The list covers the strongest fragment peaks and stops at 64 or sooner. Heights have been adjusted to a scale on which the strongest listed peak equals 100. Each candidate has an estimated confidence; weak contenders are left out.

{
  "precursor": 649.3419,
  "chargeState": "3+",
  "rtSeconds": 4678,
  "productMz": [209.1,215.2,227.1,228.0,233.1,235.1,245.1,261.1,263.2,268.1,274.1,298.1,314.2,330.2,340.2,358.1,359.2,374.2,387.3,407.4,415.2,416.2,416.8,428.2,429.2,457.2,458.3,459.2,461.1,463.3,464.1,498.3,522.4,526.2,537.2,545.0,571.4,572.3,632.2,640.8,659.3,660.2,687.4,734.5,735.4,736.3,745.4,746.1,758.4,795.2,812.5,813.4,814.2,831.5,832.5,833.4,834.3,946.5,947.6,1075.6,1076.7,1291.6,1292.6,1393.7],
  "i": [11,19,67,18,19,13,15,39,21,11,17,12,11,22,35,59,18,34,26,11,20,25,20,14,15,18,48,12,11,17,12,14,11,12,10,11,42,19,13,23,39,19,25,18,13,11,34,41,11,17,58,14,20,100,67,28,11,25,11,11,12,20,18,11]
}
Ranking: {"[Acetyl]-TTIVPTSEEDPYLAIVR": "very strong"}
Mods: acetylation on the N-terminus
Formula: C87H140N20O30
Cleavages seen: 12 of 16
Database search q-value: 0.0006
Precursor neutral mass: 1945.004 Da
Assigned peaks: y2+ (274.1); y3+ (387.3); y4+ (458.3); y5+ (571.4); y6+ (734.5); y7+ (831.5); y7++ (416.2); y8+ (946.5); y9+ (1075.6); y11+ (1291.6); y14++ (795.2); b2+ (245.1); b3+ (358.1); b4+ (457.2); b2-H2O+ (227.1); b3-H2O+ (340.2); a3+ (330.2); y13++ or b13++ (745.4); b3+ iso1 (359.2); y4+ iso1 (459.2); y5+ iso1 (572.3); y7+ iso1 (832.5); y8+ iso1 (947.6); y11+ iso1 (1292.6)

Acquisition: Biological source: Arabidopsis thaliana. Sample conditions: genotype: DCS6 overexpression (YFP tag); treatment: immunoprecipitation bait DCS6 (YFP tag). Proteolysis: trypsin. Tandem mass spectra were obtained on Orbitrap Fusion by means of HCD fragmentation. Fragments were measured at unit resolution, so match them within 0.5 m/z.